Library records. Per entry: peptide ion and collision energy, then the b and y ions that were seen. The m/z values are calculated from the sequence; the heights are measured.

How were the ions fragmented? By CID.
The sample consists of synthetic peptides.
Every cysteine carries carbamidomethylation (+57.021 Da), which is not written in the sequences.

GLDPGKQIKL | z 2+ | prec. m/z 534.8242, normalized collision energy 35
171.113	49	b2
260.197	88	y2
286.140	106	b3
315.221	11	y5++
343.732	17	y6++
348.687	13	b7++
373.281	18	y3
383.193	75	b4
392.258	999	y7++
405.229	30	b8++
440.214	33	b5
449.771	178	y8++
469.277	498	b9++
501.340	22	y4
506.314	191	y9++
568.309	7	b6
629.434	11	y5
686.456	29	y6
696.367	29	b7
783.509	198	y7
809.452	181	b8
898.536	43	y8
937.547	43	b9

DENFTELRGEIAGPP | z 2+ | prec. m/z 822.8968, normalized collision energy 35
245.077	6	b2
270.145	248	y3
341.182	186	y4
359.120	35	b3
454.266	160	y5
455.261	51	y9++
503.235	24	b8++
506.188	89	b4
570.306	38	y11++
583.309	65	y6
596.267	23	b10++
607.236	51	b5
640.330	145	y7
688.328	52	b12++
700.862	73	y13++
736.278	86	b6
765.365	823	b14++
765.383	823	y14++
796.431	340	y8
849.362	87	b7
909.515	211	y9
1005.464	275	b8
1038.558	99	y10
1062.485	49	b9
1139.605	168	y11
1191.528	330	b10
1286.674	30	y12
1304.612	707	b11
1375.649	900	b12
1400.717	13	y13
1432.670	999	b13

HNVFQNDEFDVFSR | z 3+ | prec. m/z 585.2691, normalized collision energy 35
175.119	23	y1
176.092	3	b3++
205.113	1	y3++
252.109	24	b2
254.648	12	y4++
262.151	124	y2
312.161	15	y5++
313.656	71	b5++
351.178	74	b3
370.677	60	b6++
385.695	145	y6++
409.219	735	y3
428.191	209	b7++
450.217	50	y7++
492.712	563	b8++
498.246	161	b4
507.730	78	y8++
508.288	325	y4
564.751	155	y9++
566.246	792	b9++
623.315	908	y5
623.760	908	b10++
626.305	279	b5
628.781	67	y10++
673.294	999	b11++
702.315	44	y11++
740.347	93	b6
746.828	318	b12++
751.849	21	y12++
770.383	718	y6
790.344	128	b13++
808.871	33	y13++
855.374	91	b7
899.426	154	y7
984.417	247	b8
1014.453	38	y8
1128.496	31	y9
1131.485	11	b9
1246.512	40	b10
1345.581	8	b11

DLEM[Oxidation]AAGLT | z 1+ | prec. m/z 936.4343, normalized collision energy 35
290.171	5	y3
358.161	6	b3
361.208	1	y4
432.245	7	y5
505.196	13	b4
576.233	35	b5
579.281	14	y6
647.271	111	b6
704.292	97	b7
708.323	22	y7
817.376	999	b8
821.407	157	y8

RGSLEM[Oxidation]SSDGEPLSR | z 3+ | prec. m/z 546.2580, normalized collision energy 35
175.119	14	y1
214.130	5	b2
236.648	280	y4++
262.151	60	y2
272.148	9	b5++
301.162	10	b3
301.169	10	y5++
329.680	15	y6++
345.666	93	b6++
375.235	53	y3
387.193	39	y7++
389.182	106	b7++
414.246	117	b4
430.709	63	y8++
432.698	140	b8++
472.288	999	y4
474.225	67	y9++
490.211	371	b9++
518.722	112	b10++
543.289	6	b5
583.243	694	b11++
601.330	59	y5
612.264	18	y11++
631.770	15	b12++
658.352	290	y6
668.806	5	y12++
688.312	60	b13++
690.324	82	b6
731.828	41	b14++
740.833	2	y14++
773.379	267	y7
777.356	59	b7
860.411	41	y8
864.388	48	b8
947.443	44	y9
979.415	25	b9
1036.436	10	b10
1165.479	80	b11

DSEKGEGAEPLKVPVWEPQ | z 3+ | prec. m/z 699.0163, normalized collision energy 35
203.066	1	b2
244.129	130	y2
259.116	1	b5++
323.638	2	b6++
332.109	1	b3
352.148	3	b7++
373.172	10	y3
452.188	4	b9++
460.204	2	b4
517.225	3	b5
548.313	1	y9++
557.257	6	b11++
559.251	17	y4
596.840	20	y10++
621.304	16	b12++
646.268	9	b6
661.361	26	y11++
670.838	68	b13++
703.289	1	b7
719.365	8	b14++
725.390	3	y13++
755.372	19	y6
768.899	33	b15++
774.326	16	b8
789.912	15	y14++
818.422	8	y15++
854.441	20	y7
861.938	125	b16++
882.470	36	y16++
903.369	26	b9
926.460	999	b17++
946.991	8	y17++
982.536	9	y8
990.507	3	y18++
1000.422	1	b10
1095.620	3	y9
1113.506	9	b11
1192.672	2	y10
1241.601	1	b12
1321.715	1	y11
1340.669	1	b13
1392.752	1	y12

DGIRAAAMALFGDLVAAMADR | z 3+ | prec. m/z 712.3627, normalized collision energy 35
257.143	20	b5++
282.134	52	y5++
286.140	26	b3
290.146	153	y2
328.180	36	b7++
361.183	240	y3
367.187	25	y7++
429.219	95	b9++
442.241	175	b4
481.242	48	y9++
492.223	550	y4
513.278	105	b5
559.295	201	b11++
563.261	854	y5
583.287	261	y11++
584.315	378	b6
587.805	70	b12++
634.298	676	y6
639.829	159	y12++
645.319	301	b13++
655.352	260	b7
675.348	211	y13++
701.861	515	b14++
733.366	270	y7
751.395	739	b15++
776.387	136	y15++
786.914	999	b16++
811.905	86	y16++
822.432	738	b17++
846.450	86	y8
847.424	111	y17++
857.430	123	b9
887.953	418	b18++
923.471	524	b19++
925.474	78	y18++
961.477	107	y9
970.514	149	b10
980.985	123	b20++
1010.527	67	y20++
1018.499	150	y10
1117.582	36	b11
1165.567	61	y11
1174.604	17	b12
1278.651	68	y12
1289.631	28	b13
1402.715	22	b14
1501.783	11	b15

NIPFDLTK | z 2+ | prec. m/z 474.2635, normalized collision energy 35
147.113	1	y1
228.134	247	b2
248.160	1	y2
325.187	2	b3
360.700	68	y6++
417.242	4	y7++
587.282	1	b5
623.340	4	y5
700.366	1	b6
720.393	999	y6
801.414	1	b7
833.477	1	y7

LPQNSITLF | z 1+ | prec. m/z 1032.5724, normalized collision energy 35
339.203	42	b3
380.218	55	y3
453.246	155	b4
493.302	76	y4
540.278	305	b5
580.334	32	y5
653.362	406	b6
694.377	25	y6
754.409	540	b7
822.436	255	y7
867.493	999	b8
919.488	230	y8

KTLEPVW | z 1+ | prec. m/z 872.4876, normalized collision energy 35
304.166	70	y2
343.234	16	b3
401.218	415	y3
472.277	594	b4
530.261	86	y4
569.329	69	b5
643.345	31	y5
668.398	999	b6
744.393	57	y6

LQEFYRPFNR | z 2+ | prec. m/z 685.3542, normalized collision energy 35
242.150	140	b2
289.162	33	y2
345.196	22	y5++
371.193	109	b3
419.216	10	b6++
426.727	63	y6++
436.230	22	y3
500.262	670	y7++
518.261	35	b4
533.283	999	y4
541.277	61	b8++
564.783	90	y8++
598.298	48	b9++
628.812	119	y9++
689.384	4	y5
837.425	546	b6
852.448	21	y6
934.478	7	b7
999.516	31	y7
1081.547	65	b8
1128.558	39	y8
1195.589	370	b9

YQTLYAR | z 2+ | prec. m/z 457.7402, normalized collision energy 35
175.119	16	y1
246.156	26	y2
261.655	1	y4++
292.129	508	b2
312.179	1	y5++
376.208	26	y6++
393.177	50	b3
409.219	96	y3
506.261	19	b4
522.303	115	y4
623.351	999	y5
669.324	10	b5
740.361	7	b6
751.410	18	y6

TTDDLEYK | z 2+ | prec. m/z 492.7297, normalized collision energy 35
147.113	10	y1
203.103	190	b2
310.176	188	y2
318.130	34	b3
391.682	5	y6++
433.157	66	b4
439.219	65	y3
442.206	82	y7++
546.241	21	b5
552.303	101	y4
667.330	116	y5
675.283	79	b6
782.357	999	y6
838.346	26	b7
883.404	77	y7